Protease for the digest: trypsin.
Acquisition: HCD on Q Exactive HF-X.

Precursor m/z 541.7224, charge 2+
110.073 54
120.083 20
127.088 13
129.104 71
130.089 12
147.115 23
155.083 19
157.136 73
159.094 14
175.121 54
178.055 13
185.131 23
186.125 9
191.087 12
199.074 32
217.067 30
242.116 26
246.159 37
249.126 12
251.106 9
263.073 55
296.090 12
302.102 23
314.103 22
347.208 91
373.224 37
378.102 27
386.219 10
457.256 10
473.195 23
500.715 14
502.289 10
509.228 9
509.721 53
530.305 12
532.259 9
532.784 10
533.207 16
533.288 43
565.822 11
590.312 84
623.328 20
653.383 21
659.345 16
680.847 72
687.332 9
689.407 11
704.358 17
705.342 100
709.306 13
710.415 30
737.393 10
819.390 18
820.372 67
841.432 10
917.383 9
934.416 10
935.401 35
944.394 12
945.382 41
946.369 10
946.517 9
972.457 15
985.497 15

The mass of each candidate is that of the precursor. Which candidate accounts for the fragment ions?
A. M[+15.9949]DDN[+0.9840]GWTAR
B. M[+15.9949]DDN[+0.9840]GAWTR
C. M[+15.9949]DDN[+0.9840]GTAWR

Which one? A, M[+15.9949]DDN[+0.9840]GWTAR. b and y ion matches: 10 for A, 8 for B and 8 for C.

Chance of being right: 99%
Fragment annotation: 159.094 is Imm-W | 175.121 is y(1) | 199.074 is b(2)-CH4SO | 246.159 is y(2) | 263.073 is b(2) | 314.103 is b(3)-CH4SO | 347.208 is y(3) | 378.102 is b(3) | 509.721 is precursor-CH4SO^2 | 533.207 is precursor-NH3^2 | 533.288 is y(4) | 590.312 is y(5) | 687.332 is y(6)-H2O | 705.342 is y(6) | 820.372 is y(7) | 917.383 is y(8)-H2O | 935.401 is y(8)